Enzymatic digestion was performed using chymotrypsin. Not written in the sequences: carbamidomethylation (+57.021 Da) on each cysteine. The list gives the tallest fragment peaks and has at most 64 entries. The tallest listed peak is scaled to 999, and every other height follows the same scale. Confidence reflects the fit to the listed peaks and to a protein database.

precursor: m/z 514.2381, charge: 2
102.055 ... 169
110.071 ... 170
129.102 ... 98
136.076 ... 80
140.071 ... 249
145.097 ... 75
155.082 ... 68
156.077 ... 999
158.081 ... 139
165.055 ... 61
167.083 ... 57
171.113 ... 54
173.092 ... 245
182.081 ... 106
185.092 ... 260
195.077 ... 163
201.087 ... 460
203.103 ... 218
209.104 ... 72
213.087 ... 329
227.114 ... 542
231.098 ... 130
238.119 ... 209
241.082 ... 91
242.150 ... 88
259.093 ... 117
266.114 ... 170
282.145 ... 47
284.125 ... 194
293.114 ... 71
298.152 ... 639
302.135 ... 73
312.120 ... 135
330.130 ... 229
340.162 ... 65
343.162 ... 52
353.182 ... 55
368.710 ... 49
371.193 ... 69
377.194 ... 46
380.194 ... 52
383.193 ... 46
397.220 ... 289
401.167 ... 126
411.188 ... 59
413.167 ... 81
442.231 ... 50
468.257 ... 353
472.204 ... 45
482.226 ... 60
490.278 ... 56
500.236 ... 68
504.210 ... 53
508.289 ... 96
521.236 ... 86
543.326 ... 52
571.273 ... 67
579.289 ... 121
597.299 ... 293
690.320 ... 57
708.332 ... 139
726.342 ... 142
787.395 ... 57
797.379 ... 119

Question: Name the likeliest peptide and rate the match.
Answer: ETAEEAVAAH, 0.99

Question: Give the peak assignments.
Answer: 156.077 [y1], 227.114 [y2], 298.152 [y3], 397.220 [y4], 468.257 [y5], 597.299 [y6], 726.342 [y7], 797.379 [y8], 231.098 [b2], 302.135 [b3], 209.104 [y2-H2O], 579.289 [y6-H2O], 708.332 [y7-H2O], 213.087 [b2-H2O], 284.125 [b3-H2O], 413.167 [b4-H2O], 102.055 [a1], 203.103 [a2], 145.097 [int. TA-CO], 155.082 [int. TA-H2O], 171.113 [int. AV], 173.092 [int. TA], 201.087 [int. AE], 241.082 [int. EE-H2O], 242.150 [int. AVA], 259.093 [int. EE], 312.120 [int. AEE-H2O], 330.130 [int. AEE], 371.193 [int. EAVA], 401.167 [int. AEEA], 110.071 [imm H]

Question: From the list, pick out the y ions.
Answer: y1, y2, y3, y4, y5, y6, y7 and y8.